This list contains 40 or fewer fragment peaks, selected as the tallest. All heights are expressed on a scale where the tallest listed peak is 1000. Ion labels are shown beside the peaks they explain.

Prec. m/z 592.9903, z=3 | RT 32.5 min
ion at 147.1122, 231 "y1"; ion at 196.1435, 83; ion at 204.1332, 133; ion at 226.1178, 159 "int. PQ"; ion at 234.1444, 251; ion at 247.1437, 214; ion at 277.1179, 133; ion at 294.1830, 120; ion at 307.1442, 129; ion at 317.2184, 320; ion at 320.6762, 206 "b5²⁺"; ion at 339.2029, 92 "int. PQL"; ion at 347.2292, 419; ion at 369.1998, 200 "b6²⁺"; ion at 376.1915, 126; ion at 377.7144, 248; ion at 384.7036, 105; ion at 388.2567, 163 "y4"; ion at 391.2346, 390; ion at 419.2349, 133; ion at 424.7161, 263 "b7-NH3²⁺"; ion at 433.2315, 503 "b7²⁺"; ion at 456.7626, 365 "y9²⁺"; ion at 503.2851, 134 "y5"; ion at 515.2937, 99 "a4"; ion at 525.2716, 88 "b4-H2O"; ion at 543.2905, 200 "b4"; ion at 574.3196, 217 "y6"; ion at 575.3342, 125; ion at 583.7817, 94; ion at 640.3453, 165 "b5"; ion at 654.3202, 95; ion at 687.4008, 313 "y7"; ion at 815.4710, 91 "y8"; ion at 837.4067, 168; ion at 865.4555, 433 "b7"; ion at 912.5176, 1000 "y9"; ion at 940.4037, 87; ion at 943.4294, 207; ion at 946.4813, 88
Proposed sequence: RKEEPPQPQLAN[+0.9840]GALK (98%)
PTMs: deamidation on N12
Elemental formula: C77H129N23O25
Mass error: -2.2 ppm
Cleavages seen: 10 of 15
Neutral mass: 1775.949 Da
Residues whose order the peaks leave open: R1-E4, G13-L15

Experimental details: The origin of the sample is Homo sapiens. The sample: material: retinal pigment epithelium, organelle-enriched fraction; clinical group: early AMD (Minnesota Grading System stage 2). Peptides were generated by digestion with trypsin. MS used: Orbitrap Fusion Lumos.